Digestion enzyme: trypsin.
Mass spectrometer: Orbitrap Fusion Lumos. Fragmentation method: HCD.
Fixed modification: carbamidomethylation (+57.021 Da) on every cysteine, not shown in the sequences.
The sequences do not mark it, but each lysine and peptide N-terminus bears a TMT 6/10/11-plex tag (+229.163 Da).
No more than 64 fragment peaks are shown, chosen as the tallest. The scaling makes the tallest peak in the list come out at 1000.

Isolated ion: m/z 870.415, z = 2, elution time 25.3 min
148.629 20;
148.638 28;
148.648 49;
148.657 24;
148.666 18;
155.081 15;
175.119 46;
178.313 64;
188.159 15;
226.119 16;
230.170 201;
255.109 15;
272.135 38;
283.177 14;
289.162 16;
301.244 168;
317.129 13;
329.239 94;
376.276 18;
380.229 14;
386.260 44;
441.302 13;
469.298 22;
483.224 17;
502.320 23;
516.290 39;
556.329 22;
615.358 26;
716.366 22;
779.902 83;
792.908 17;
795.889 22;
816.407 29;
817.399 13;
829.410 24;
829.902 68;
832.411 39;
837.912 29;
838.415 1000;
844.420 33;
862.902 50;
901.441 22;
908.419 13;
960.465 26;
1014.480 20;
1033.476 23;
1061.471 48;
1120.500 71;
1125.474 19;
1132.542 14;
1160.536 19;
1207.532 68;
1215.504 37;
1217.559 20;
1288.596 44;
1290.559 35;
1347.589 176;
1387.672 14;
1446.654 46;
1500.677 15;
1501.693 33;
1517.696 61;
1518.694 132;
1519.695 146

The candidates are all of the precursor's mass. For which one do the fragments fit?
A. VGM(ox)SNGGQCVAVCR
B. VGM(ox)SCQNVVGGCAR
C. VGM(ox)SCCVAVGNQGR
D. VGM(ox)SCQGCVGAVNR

Choose D, VGM(ox)SCQGCVGAVNR. b and y ions that find a matching peak: 5 for A, 8 for B, 6 for C and 12 for D.

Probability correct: 99%
Peaks accounted for:
  175.119 y1
  230.170 cleaved tag
  272.135 y2-NH3
  289.162 y2
  301.244 a1
  329.239 b1
  386.260 b2
  469.298 b3-CH4SO
  516.290 y5
  556.329 b4-CH4SO
  615.358 y6
  832.411 y8
  838.415 prec-CH4SO++
  844.420 b6-CH4SO
  901.441 b7-CH4SO
  908.419 b6
  960.465 y9
  1061.471 b8-CH4SO
  1120.500 y10
  1125.474 b8
  1160.536 b9-CH4SO
  1207.532 y11
  1217.559 b10-CH4SO
  1288.596 b11-CH4SO
  1347.589 y13-CH4SO
  1387.672 b12-CH4SO